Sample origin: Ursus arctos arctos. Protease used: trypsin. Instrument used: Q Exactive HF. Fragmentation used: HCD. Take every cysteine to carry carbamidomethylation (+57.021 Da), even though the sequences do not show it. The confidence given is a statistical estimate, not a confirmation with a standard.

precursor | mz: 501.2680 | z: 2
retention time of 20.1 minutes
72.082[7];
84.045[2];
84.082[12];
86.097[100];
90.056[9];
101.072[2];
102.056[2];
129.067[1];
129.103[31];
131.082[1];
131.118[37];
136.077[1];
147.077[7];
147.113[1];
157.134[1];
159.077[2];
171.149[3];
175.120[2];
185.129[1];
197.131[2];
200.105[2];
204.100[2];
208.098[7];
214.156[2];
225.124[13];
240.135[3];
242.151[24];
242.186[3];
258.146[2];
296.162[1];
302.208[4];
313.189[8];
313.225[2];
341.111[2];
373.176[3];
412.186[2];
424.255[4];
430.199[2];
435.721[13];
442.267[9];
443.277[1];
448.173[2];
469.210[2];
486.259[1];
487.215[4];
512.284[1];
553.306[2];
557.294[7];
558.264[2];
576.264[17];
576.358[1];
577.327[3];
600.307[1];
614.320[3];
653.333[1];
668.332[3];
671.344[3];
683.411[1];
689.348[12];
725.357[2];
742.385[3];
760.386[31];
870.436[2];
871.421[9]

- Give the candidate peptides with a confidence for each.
  LQALKEDGGA
Confidence in the match: confident
Not ruled out: nothing close

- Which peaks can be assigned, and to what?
  y1 90.056
y2 147.077
y3 204.100
y5 448.173
y6 576.264
y7 689.348
y8 760.386
b2 242.151
b3 313.189
b6 683.411
y2-H2O 129.067
y7-H2O 671.344
y8-H2O 742.385
y9-H2O 870.436
y9-NH3 871.421
y9-H2O++ 435.721
b2-NH3 225.124
b3-NH3 296.162
a2 214.156
int. AL-CO 157.134
int. AL 185.129
int. QA 200.105
int. KE-H2O 240.135
int. LK 242.186
int. KE 258.146
int. ALK 313.225
int. KED 373.176
int. ALKE 442.267
int. LKED 486.259
imm E-H2O 84.045
imm K-NH3 84.082
imm L/I 86.097
imm Q 101.072
imm E 102.056